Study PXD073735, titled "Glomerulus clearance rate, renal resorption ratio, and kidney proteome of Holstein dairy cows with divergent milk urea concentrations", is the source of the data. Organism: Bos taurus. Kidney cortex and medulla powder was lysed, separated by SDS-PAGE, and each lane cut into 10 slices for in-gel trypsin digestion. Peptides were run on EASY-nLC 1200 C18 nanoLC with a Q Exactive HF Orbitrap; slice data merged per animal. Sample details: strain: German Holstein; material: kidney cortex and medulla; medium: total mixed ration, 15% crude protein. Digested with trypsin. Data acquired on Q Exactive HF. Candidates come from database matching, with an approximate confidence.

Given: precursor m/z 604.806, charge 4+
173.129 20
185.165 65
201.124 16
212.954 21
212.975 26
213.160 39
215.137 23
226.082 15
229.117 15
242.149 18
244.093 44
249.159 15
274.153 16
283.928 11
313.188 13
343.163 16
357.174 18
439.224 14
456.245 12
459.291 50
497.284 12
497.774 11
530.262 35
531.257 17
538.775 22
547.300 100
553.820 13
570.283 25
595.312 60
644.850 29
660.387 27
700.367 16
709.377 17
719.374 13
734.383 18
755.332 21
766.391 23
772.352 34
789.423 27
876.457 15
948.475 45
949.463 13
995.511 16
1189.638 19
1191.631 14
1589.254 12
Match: VLENNSDLDQVLQDVQM[Oxidation]PSKK 0.99
Chemical formula: C101H170N28O38S
Theoretical neutral mass: 2415.1952 Da
Explained intensity: 61%
Backbone bonds with an ion: 11 of 20
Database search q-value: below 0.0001
From protein: Dipeptidyl peptidase 4 (DPP4, P81425)
Protein positions: 492-512
Species: Bos taurus
Residues whose order the peaks leave open: V1-L2, E3-N4, S6-D7, D9-Q10, D14-V15, Q16-M17, P18-K21
What each peak is:
173.129 20 ?
185.165 65 a2+
201.124 16 internal DL-CO
212.954 21 ?
212.975 26 ?
213.160 39 b2+
215.137 23 ?
226.082 15 internal EN-H2O
229.117 15 internal DL
242.149 18 internal LQ
244.093 44 internal EN
249.159 15 ?
274.153 16 ?
283.928 11 ?
313.188 13 internal PSK
343.163 16 internal DQV
357.174 18 internal LEN
439.224 14 b4-NH3+
456.245 12 b4+
459.291 50 y4+
497.284 12 ?
497.774 11 ?
530.262 35 y9-NH3++
531.257 17 ?
538.775 22 y9++
547.300 100 ?
553.820 13 ?
570.283 25 b5+
595.312 60 y10++
644.850 29 y11++
660.387 27 ?
700.367 16 y12-NH3++
709.377 17 ?
719.374 13 ?
734.383 18 y6+
755.332 21 b7-NH3+
766.391 23 y13++
772.352 34 b7+
789.423 27 ?
876.457 15 ?
948.475 45 y8+
949.463 13 ?
995.511 16 ?
1189.638 19 y10+
1191.631 14 ?
1589.254 12 ?